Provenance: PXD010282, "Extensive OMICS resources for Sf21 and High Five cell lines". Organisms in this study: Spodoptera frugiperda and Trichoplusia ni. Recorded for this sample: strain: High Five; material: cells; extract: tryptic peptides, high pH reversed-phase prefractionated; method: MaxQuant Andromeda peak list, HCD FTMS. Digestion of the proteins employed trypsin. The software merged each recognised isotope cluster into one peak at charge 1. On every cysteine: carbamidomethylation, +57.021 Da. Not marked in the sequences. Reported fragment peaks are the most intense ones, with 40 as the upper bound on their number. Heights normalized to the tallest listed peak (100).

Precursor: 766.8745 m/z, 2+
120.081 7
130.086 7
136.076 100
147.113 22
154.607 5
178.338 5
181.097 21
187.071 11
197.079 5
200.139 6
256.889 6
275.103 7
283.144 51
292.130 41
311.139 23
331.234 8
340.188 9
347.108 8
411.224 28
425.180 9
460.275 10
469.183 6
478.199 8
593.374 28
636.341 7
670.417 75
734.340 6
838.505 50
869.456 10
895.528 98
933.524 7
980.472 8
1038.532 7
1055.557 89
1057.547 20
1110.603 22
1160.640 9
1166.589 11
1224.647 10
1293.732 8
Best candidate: GEYQCGPAPLEAIK
Assignment confidence: 99%
Alternatives: -
Mods: only the fixed ones; Theoretical neutral mass: 1531.7341 Da; Precursor error: +0.2 ppm; Matched intensity: 66%; Protein match: Hemocyte protein-glutamine gamma-glutamyltransferase-like (LOC113502570, A0A7E5WGY8); Taxon: Trichoplusia ni
Ions assigned: [(130.086, "y1-NH3"), (136.076, "imm. Y"), (147.113, "y1"), (187.071, "b2"), (292.130, "YQ internal"), (331.234, "y3"), (340.188, "PLE internal"), (411.224, "APLE internal"), (460.275, "y4"), (478.199, "b4"), (670.417, "y6"), (838.505, "y8"), (895.528, "y9"), (1038.532, "y10-NH3"), (1055.557, "y10"), (1166.589, "y11-NH3")]